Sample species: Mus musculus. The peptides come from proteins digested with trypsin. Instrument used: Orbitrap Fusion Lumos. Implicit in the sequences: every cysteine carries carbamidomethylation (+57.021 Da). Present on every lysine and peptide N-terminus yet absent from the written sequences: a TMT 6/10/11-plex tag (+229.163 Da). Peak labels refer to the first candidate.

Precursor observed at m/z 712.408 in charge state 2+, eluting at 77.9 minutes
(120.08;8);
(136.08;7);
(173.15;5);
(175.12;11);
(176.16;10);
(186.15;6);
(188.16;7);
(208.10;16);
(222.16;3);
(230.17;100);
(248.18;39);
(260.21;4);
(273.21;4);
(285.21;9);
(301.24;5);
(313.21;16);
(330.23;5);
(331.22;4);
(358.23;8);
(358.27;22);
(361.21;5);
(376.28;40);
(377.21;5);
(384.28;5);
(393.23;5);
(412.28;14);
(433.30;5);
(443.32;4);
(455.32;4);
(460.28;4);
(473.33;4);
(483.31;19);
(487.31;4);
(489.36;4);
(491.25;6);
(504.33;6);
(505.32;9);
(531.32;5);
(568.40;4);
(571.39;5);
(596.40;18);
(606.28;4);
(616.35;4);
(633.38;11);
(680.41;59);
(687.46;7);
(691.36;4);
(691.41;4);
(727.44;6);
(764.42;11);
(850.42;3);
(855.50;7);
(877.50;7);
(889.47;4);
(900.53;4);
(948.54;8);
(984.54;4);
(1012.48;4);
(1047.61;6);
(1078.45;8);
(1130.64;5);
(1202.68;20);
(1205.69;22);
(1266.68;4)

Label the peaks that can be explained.
y1 (376.28), y2 (505.32), y3 (633.38), y4 (764.42), y5 (877.50), y6 (948.54), y7 (1047.61), b1 (377.21), y1-18 (358.27), y2-18 (487.31), y3-17 (616.35), b2-64 (412.28), b3-64 (483.31), b4-64 (596.40), b5-64 (727.44), b6-64 (855.50), b7-64 (984.54), precursor-64(2+) (680.41), intact tag (230.17)

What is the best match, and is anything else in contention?
1. M(+15.99)VALMQEK, 0.99